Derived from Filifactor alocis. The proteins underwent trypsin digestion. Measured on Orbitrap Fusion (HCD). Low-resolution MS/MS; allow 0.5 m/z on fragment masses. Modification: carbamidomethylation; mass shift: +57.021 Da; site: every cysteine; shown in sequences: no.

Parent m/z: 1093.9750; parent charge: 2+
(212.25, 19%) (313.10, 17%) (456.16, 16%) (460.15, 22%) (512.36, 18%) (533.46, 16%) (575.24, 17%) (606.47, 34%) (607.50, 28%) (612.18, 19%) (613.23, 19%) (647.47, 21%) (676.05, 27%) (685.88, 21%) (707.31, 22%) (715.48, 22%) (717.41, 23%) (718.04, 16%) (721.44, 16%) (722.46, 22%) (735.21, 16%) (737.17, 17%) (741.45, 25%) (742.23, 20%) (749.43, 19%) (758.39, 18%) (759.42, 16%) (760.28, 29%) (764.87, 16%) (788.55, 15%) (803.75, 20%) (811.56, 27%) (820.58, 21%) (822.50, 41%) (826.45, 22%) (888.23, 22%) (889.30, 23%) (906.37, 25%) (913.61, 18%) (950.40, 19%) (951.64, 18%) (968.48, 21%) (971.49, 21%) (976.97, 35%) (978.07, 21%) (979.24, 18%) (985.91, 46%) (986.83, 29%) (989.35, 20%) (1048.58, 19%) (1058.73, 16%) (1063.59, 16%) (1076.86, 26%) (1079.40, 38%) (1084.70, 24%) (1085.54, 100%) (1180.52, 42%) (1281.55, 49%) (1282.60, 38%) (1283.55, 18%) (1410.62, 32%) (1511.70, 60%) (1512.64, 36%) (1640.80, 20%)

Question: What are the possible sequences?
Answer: TDENSETETTEQTDTETKK
Confidence: 99%
Alternatives: none close

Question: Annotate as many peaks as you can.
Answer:
- b4, 460.15
- y5, 606.47
- b6, 676.05
- y6, 721.44
- b7-NH3, 760.28
- y7, 822.50
- b8-H2O, 888.23
- b8-NH3, 889.30
- b8, 906.37
- y8, 950.40
- y17-H2O++, 976.97
- y17++, 985.91
- b9-H2O, 989.35
- y9, 1079.40
- y10, 1180.52
- y11, 1281.55
- y11 isotope, 1282.60
- y12, 1410.62
- y13, 1511.70
- y13 isotope, 1512.64
- y14, 1640.80

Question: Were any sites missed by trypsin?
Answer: Cleavage did not occur after K18; the total is 1.

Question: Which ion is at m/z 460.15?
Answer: The annotation at m/z 460.15 is b4, which stands for the first 4 residues (TDEN), charge 1+.